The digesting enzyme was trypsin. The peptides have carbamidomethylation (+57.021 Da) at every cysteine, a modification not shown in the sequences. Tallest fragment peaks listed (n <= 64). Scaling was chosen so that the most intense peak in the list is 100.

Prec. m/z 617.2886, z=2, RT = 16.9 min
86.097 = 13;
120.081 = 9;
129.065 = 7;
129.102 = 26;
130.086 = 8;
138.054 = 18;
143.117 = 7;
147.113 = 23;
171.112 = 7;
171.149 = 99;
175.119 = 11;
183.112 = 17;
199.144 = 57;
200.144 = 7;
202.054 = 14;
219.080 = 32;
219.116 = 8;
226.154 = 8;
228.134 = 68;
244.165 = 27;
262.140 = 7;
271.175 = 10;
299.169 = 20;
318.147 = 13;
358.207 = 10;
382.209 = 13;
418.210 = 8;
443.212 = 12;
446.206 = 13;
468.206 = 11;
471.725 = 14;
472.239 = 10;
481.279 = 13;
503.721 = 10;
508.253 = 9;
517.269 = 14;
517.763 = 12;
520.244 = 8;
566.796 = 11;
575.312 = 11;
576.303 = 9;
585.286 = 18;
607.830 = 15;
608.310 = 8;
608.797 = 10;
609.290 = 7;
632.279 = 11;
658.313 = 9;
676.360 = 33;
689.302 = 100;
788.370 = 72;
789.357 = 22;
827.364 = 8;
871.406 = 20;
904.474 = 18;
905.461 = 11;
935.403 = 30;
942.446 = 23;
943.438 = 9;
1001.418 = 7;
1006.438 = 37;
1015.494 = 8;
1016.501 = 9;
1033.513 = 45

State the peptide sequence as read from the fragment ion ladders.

At charge 2+, a precursor m/z of 617.2886 gives a neutral mass of 1232.563 Da.

Starting from water plus a proton (19.018), the y series reads from the C-terminus:
y1 147.113: +128.095 = K
y2 244.165: +97.052 = P
y3 358.207: +114.042 = N
y5 632.279: +274.072 = a gap that fits C(+57.02) + N (order open)
y6 689.302: +57.023 = G
y7 788.370: +99.068 = V
y8 935.403: +147.033 = M(+15.99)
y9 1006.438: +71.035 = A
Difference between MH+ and the last y ion: 227.13 = a gap that fits A + R, or L/I + N, or Q + V (order open)

The b-ion series, read from the N-terminus, with a start of 1.007 (one proton):
b(n) 129.065: +128.058 = a gap that fits Q, or A + G (order open)
b(n) 228.134: +99.069 = V
b(n) 299.169: +71.035 = A
b(n) 446.206: +147.037 = M(+15.99)

These steps get as far as [gap 128.058]VAM[Oxidation]VG[gap 274.072]NPK, leaving the gaps open.

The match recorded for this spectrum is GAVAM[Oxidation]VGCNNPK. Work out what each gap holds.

The gap of 128.058 is GA, calculated 128.059.
The gap of 274.072 is C[Carbamidomethyl]N, calculated 274.074.
Whole peptide: calculated 1232.564 Da, measured 1232.563.

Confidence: very high
Assigned peaks:
* 129.065 = b_2
* 129.102 = y_1-18
* 130.086 = y_1-17
* 147.113 = y_1
* 226.154 = y_2-18
* 228.134 = b_3
* 244.165 = y_2
* 271.175 = a_4
* 299.169 = b_4
* 318.147 = VAM[Oxidation] internal
* 358.207 = y_3
* 382.209 = b_5-64
* 418.210 = a_5
* 446.206 = b_5
* 468.206 = y_8^2
* 471.725 = y_9-64^2
* 481.279 = b_6-64
* 503.721 = y_9^2
* 585.286 = p-64^2
* 632.279 = y_5
* 689.302 = y_6
* 788.370 = y_7
* 871.406 = y_8-64
* 935.403 = y_8
* 942.446 = y_9-64
* 1006.438 = y_9